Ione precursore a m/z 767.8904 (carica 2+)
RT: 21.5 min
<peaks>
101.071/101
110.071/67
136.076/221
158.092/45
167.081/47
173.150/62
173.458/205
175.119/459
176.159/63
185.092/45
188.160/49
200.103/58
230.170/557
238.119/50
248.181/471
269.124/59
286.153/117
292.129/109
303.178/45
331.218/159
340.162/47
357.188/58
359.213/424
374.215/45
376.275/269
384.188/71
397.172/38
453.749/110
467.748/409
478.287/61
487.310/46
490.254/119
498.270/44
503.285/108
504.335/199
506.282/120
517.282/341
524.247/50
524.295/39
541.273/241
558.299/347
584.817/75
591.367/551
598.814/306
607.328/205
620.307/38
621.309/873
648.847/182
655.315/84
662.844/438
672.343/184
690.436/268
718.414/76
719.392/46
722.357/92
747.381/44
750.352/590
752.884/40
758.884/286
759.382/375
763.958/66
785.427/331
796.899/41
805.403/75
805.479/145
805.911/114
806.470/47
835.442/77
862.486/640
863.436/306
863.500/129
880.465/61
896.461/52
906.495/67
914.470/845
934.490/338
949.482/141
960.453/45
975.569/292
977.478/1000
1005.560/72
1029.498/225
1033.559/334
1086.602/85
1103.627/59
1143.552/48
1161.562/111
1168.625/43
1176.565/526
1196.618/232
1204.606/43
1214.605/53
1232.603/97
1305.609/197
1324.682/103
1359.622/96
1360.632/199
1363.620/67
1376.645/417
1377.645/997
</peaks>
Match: (tmt)-EFDELNPSAQR 99%
Elemental formula: C63[13C]4H104N17[15N]O23; Calculated monoisotopic mass: 1533.7626 Da; Error: +2.4 ppm; Matched intensity: 47%; Bonds covered: 9 of 10; Organism: Homo sapiens; Measured neutral mass: 1533.766 Da; Stretches of unproven order: P7-S8
Labelled peaks:
mz,ion
101.071,Q immonium
158.092,y1-NH3
167.081,internal PS-H2O
175.119,y1
185.092,internal PS
200.103,internal AQ
230.170,whole tag
286.153,y2-NH3
303.178,y2
331.218,a1
357.188,y3-NH3
359.213,b1
374.215,y3
384.188,internal PSAQ
478.287,a2
506.282,b2
541.273,y5-NH3
558.299,y5
621.309,b3
655.315,y6-NH3
672.343,y6
722.357,a4
750.352,b4
758.884,p-H2O++
759.382,p-NH3++
785.427,y7
835.442,a5
863.436,b5
896.461,y8-H2O
914.470,y8
949.482,a6
960.453,b6-NH3
977.478,b6
1029.498,y9
1143.552,b8-H2O
1161.562,b8
1176.565,y10
1204.606,a9
1232.603,b9

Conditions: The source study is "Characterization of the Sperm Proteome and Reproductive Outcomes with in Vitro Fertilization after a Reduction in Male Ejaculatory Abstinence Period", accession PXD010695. Sample origin: Homo sapiens. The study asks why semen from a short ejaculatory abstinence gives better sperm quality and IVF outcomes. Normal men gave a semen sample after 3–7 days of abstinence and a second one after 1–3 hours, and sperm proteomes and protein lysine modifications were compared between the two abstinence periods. Sperm proteins digested with trypsin; label-free LC-MS/MS proteomics and analysis of lysine modifications (trimethyl, butyryl, propionyl, malonyl). Sample details: material: sperm from semen; clinical group: normal. Proteins were proteolysed with trypsin. Fragmentation was carried out by HCD, with Orbitrap Fusion as the instrument.